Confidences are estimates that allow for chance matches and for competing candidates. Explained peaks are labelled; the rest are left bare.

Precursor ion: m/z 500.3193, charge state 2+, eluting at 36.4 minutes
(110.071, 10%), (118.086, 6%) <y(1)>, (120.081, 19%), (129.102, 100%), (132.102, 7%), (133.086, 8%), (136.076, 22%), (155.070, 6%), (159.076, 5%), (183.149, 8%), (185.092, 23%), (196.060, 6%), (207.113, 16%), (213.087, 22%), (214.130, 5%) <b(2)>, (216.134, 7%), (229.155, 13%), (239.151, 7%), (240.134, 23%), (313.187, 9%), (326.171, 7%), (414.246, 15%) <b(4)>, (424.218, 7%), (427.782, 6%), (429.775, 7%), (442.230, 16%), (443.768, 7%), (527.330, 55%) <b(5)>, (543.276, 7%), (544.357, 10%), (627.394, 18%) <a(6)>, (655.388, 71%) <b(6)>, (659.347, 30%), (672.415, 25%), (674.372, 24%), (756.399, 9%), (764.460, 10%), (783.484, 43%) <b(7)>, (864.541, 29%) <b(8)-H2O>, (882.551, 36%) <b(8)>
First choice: GRTVLQKVV
Certainty: near certain, 99%
Share of listed intensity explained: 37% | Bonds covered: 6 of 8 | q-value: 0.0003 | Species: Homo sapiens | Neutral mass: 998.624 Da

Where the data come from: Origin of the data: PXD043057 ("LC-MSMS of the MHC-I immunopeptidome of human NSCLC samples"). The sample was obtained from Homo sapiens. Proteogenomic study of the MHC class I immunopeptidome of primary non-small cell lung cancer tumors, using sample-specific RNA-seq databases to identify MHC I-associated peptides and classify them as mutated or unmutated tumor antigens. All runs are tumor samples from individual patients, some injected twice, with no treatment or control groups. Recorded for this sample: material: lung tumor tissue; clinical group: non-small cell lung carcinoma; extract: MHC class I immunoprecipitation (W6/32), eluted peptides. The peptides under study were measured in the absence of a protease digestion step. Instrument: orbitrap.